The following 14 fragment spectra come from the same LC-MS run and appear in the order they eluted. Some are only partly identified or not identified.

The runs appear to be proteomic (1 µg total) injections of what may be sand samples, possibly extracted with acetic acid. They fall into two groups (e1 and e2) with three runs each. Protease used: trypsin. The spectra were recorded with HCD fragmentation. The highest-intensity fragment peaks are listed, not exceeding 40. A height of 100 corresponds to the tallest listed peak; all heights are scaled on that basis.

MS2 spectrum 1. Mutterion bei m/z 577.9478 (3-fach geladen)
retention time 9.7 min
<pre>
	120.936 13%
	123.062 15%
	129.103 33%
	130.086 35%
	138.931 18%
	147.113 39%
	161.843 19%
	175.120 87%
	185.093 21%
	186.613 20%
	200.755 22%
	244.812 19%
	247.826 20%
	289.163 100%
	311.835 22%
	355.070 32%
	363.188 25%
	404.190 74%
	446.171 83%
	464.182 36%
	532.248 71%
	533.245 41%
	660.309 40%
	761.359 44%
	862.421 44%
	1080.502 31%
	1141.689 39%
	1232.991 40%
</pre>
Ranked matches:
1. GTGHLTTTTTTQQN[+0.9840]GGR [0.90]
Error: +1.9 ppm
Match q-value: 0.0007
Ions assigned: y1 +R 175.120; y3 +GG 289.163; y4 +N[+0.9840] 404.190; y5 +Q 532.248; y6 +Q 660.309; y7 +T 761.359

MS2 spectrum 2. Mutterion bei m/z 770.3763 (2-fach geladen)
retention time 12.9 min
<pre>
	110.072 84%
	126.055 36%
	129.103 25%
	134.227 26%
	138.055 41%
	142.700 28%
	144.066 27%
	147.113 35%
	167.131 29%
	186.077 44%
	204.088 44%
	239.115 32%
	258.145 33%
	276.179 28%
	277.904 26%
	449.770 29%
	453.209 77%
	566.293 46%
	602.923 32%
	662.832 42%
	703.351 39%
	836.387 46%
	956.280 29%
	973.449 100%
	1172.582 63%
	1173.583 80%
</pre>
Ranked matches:
1. VDTHIHAASSMNQK picked at isotope +1 [0.90]
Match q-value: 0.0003
Ions assigned: y1 +K 147.113; y8 836.387; y9 +H 973.449; y12^2 +THI 662.832; b4 453.209; b5 +I 566.293; b6 +H 703.351; y1-H2O 129.103; y2-NH3 258.145; internal TH 239.115; immonium H 110.072

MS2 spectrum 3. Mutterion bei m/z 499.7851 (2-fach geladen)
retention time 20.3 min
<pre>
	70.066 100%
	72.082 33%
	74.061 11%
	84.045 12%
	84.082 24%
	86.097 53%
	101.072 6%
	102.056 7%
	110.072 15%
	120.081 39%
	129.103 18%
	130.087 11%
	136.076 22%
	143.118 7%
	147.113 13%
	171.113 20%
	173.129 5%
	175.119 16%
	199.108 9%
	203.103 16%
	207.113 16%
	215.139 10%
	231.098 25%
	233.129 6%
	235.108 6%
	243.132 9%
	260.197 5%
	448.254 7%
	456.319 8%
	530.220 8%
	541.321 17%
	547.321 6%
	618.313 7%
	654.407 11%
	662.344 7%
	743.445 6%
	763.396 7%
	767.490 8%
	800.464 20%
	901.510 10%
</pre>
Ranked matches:
1. PTGPTSIVAR [0.70]
Ions assigned: y1 +R 175.119; y7 743.445; y8 +G 800.464; y9 +T 901.510; b2 +PT 199.108; a2 171.113; immonium P 70.066; immonium V 72.082; immonium T 74.061; immonium L/I 86.097

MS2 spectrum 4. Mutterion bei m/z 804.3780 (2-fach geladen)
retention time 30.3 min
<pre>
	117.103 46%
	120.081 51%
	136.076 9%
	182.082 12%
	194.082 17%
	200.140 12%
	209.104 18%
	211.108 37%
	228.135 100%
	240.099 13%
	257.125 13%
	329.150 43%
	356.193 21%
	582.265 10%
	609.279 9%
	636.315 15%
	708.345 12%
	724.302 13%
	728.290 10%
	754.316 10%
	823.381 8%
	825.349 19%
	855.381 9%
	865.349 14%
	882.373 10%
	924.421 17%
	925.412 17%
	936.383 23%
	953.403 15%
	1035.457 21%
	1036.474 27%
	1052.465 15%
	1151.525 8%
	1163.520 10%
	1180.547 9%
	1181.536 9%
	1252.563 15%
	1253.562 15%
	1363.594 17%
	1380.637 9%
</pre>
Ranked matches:
1. VQQTDSQNAHAVFY [0.99]
Error: +2.4 ppm
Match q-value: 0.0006
Ions assigned: y1 +Y 182.082; y2 +F 329.150; y5 +HAV 636.315; y10 1151.525; y11 +T 1252.563; b2 +VQ 228.135; b3 +Q 356.193; b11 1180.547; y12-NH3 1363.594; b2-NH3 211.108; b11-NH3 1163.520; b11-NH3^2 582.265; a2 200.140; internal AH 209.104; internal QQ 257.125; immonium F 120.081; immonium Y 136.076; y11+i 1253.562

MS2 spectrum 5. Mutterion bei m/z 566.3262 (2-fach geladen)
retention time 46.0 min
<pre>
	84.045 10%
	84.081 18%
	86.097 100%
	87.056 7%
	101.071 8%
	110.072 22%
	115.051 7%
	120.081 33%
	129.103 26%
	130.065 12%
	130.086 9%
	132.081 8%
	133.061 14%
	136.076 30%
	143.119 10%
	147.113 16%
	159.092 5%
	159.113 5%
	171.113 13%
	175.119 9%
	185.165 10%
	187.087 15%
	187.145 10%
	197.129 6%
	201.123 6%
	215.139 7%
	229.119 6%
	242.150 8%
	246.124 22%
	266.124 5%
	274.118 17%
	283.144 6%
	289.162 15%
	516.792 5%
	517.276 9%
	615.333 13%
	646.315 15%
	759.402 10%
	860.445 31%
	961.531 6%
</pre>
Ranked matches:
1. VAAFKPEELK [0.85]
Error: +3.8 ppm
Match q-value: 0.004
Ions assigned: y1 +K 147.113; y5 615.333; y8 +AFK 961.531; y9^2 +A 516.792; b2 +VA 171.113; b3 +A 242.150; y1-H2O 129.103; y1-NH3 130.086; a2 143.119; immonium E-H2O 84.045; immonium K-NH3 84.081; immonium L/I 86.097; immonium F 120.081

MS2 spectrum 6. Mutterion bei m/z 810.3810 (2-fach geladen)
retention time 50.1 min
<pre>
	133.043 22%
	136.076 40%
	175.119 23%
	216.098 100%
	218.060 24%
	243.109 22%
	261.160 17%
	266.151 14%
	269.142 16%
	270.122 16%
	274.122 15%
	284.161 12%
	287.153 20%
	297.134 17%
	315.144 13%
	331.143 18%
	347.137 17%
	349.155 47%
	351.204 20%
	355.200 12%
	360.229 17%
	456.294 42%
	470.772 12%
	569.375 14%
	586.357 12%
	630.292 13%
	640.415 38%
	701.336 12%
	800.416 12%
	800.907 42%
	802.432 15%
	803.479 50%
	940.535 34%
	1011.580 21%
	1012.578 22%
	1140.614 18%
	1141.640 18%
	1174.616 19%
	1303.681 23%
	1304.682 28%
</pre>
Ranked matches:
1. TNMPSVASQNQLC[+57.0215]GL [0.85]
Error: +1.9 ppm
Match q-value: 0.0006
Ions assigned: y3 +C[+57.0215]GL 349.155; b2 +TN 216.098; b3 +M 347.137; b6 +PSV 630.292; b7 +A 701.336; y3-H2O 331.143; immonium C(cam) 133.043

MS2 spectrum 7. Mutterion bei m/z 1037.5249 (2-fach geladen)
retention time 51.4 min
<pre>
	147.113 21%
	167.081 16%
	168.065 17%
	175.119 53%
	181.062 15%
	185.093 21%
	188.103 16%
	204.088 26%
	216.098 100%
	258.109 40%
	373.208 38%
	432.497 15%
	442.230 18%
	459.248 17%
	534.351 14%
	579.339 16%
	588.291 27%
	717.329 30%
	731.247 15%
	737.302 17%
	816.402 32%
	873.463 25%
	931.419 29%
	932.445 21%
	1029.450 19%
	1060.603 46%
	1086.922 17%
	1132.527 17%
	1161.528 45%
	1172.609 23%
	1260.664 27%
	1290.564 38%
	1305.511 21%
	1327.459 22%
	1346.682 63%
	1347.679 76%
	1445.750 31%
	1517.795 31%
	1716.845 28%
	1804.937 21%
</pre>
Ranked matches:
1. GEAGELAVSSGEIATGALSPEK picked at isotope +1 [0.90]
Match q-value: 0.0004
Ions assigned: y1 +K 147.113; y3 +PE 373.208; y9 873.463; y12 +GEI 1172.609; y14 +SS 1346.682; y15 +V 1445.750; b3 +GEA 258.109; y4-H2O 442.230; y14+i 1347.679

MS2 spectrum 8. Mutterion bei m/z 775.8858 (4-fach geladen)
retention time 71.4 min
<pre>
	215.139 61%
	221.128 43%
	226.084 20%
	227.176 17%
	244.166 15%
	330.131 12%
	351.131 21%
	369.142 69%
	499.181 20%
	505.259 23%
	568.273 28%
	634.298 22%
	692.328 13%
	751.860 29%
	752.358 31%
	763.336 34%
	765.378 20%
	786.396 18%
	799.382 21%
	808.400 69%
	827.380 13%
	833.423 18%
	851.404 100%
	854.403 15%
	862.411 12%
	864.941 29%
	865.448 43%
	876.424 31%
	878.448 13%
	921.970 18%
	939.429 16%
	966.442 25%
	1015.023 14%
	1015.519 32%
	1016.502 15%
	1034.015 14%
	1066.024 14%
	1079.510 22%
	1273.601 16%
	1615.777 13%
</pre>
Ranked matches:
1. TLYGYDLSGSSNLILTQGHLDPWSGGGYK picked at isotope +1 [0.85]
Ions assigned: y6 568.273; y8 +PW 851.404; y9 +D 966.442; y10 +L 1079.510; y12 +GH 1273.601; y14^2 +TQ 751.860; y15 +L 1615.777; y15^2 808.400; y16^2 +I 864.941; b2 +TL 215.139; y13-H2O^2 692.328; y15-H2O^2 799.382; internal LI 227.176; internal YGYD 499.181; y14^2+i 752.358; y16^2+i 865.448

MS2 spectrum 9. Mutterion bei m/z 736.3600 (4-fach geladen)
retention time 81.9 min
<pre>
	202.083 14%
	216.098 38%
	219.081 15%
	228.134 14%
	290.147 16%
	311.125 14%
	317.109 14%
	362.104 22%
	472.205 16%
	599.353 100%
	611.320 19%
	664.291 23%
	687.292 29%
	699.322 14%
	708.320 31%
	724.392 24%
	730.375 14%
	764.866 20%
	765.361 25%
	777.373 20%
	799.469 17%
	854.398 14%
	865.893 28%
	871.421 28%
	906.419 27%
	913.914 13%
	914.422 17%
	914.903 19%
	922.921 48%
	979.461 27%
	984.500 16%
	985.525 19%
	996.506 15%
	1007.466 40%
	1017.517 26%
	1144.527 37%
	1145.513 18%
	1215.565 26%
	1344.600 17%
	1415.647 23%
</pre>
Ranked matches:
1. SQLDNEIALLNSDIAEAHTELSASEDR picked at isotope +1 [0.99]
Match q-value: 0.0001
Ions assigned: y2 +DR 290.147; y6 664.291; y7 +L 777.373; y8 +E 906.419; y9 +T 1007.466; y10 +H 1144.527; y11 +A 1215.565; y12 +E 1344.600; y13 +A 1415.647; y13^2 708.320; y14^2 +I 764.866; y16^2 +SD 865.893; y17^2 +N 922.921; y18^2 +L 979.461; b2 +SQ 216.098; b6 687.292; b8 +IA 871.421; b9 +L 984.500; y13-H2O^2 699.322; y17-H2O^2 913.914; b8-NH3 854.398; internal NS 202.083; internal LN 228.134; internal NSD 317.109; internal LDNE 472.205; y14^2+i 765.361; y17-H2O^2+i 914.422

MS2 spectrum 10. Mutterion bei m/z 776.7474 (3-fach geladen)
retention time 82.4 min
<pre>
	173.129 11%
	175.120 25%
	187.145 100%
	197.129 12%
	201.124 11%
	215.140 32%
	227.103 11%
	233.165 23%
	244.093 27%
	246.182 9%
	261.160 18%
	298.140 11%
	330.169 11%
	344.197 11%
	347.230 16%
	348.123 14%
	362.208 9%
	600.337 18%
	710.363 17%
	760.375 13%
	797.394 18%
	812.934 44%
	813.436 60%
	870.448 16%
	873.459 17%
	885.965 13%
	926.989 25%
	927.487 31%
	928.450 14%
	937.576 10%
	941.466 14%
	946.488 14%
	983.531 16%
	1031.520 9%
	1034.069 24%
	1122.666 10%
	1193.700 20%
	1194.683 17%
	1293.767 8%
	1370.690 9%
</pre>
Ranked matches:
1. LFTILDVRPAVNDIGNIWDR picked at isotope +1 [0.90]
Ions assigned: y1 +R 175.120; y6 760.375; y7 +I 873.459; y14^2 812.934; y15^2 +D 870.448; y16^2 +L 926.989; y17^2 +I 983.531; b2 +LF 261.160; b3 +T 362.208; b3-H2O 344.197; a2 233.165; y14^2+i 813.436; y16^2+i 927.487

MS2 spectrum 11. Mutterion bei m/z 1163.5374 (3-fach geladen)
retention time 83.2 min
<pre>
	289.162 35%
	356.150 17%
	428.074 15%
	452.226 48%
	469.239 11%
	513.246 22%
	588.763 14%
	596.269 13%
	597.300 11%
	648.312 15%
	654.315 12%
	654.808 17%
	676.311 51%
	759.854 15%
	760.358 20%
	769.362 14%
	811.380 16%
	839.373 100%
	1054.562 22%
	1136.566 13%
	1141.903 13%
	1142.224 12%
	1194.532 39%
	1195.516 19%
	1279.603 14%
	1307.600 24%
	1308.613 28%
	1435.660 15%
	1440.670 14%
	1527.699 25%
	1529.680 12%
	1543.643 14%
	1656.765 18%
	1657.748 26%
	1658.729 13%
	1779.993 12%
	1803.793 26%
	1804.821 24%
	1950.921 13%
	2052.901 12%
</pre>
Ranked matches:
1. FVEHYYPGSNLQTFFESCGIADLITTCYGGR [0.90]
Error: +1.4 ppm
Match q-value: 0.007
Ions assigned: y3 +GGR 289.162; y4 +Y 452.226; y16 1658.729; b4 513.246; b5 +Y 676.311; b6 +Y 839.373; b10 1194.532; b11 +L 1307.600; b11^2 654.315; b12 +Q 1435.660; b30^2 1657.748; b10-H2O^2 588.763; b13-H2O^2 759.854; b13-NH3^2 760.358; a5 648.312; a6 811.380; internal PGSNL 469.239; internal PGSNLQ 597.300; b11+i 1308.613

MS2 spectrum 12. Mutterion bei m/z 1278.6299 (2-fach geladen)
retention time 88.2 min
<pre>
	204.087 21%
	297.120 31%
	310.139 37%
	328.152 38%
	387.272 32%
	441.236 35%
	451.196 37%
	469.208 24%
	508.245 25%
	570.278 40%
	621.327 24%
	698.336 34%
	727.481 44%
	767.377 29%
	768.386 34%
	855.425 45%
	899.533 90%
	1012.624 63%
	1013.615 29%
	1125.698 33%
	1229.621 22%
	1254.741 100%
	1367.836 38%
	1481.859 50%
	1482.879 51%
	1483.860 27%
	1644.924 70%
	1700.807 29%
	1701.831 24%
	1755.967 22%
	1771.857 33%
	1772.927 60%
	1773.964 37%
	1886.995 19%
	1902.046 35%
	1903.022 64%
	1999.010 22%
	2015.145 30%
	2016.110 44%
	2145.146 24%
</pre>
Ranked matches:
1. QQGATANLAEDNLNFLSFLTMEK picked at isotope +1 [0.85]
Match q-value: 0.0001
Ions assigned: y4 508.245; y5 +L 621.327; y6 +F 768.386; y10 1229.621; y15 1771.857; y17 +NL 1999.010; b9 855.425; b16 1700.807; b3-NH3 297.120; b5-NH3 469.208; b8-NH3 767.377

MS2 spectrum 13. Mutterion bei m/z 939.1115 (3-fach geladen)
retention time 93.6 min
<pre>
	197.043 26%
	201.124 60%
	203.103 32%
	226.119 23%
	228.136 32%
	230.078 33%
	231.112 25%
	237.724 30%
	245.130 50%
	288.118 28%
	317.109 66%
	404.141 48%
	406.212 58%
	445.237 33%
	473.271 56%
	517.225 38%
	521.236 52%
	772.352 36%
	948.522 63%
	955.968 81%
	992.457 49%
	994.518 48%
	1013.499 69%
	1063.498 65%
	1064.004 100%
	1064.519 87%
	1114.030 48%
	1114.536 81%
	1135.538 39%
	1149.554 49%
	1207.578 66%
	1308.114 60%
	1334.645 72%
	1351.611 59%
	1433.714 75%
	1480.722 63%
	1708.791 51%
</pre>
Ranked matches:
1. ISSNDATTDAMLNFLIDRWEDMQK picked at isotope +1 [0.85]
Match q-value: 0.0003
Ions assigned: y3 +MQK 406.212; y4 +D 521.236; y7 +RWE 992.457; y11 1480.722; y17^2 1063.498; y18^2 +T 1114.030; y19^2 +A 1149.554; b2 +IS 201.124; b5 +SND 517.225; b8-H2O 772.352; internal DAT 288.118; internal SND 317.109; internal SSND 404.141; y17^2+i 1064.004; y18^2+i 1114.536

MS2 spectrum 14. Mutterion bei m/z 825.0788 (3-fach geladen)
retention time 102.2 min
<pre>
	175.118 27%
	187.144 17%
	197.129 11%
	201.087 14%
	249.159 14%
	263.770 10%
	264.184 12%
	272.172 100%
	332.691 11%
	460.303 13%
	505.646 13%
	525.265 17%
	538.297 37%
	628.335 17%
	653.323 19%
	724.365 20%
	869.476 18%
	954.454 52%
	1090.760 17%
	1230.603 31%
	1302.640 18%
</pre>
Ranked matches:
1. SNANQIVAEMLAYLETADYSIR picked at isotope +1 [0.85]
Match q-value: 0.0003
Ions assigned: y1 +R 175.118; y4 +YSI 538.297; y5 +D 653.323; y6 +A 724.365; y8 +ET 954.454; y10 +YL 1230.603; y9-H2O^2 525.265; internal AE 201.087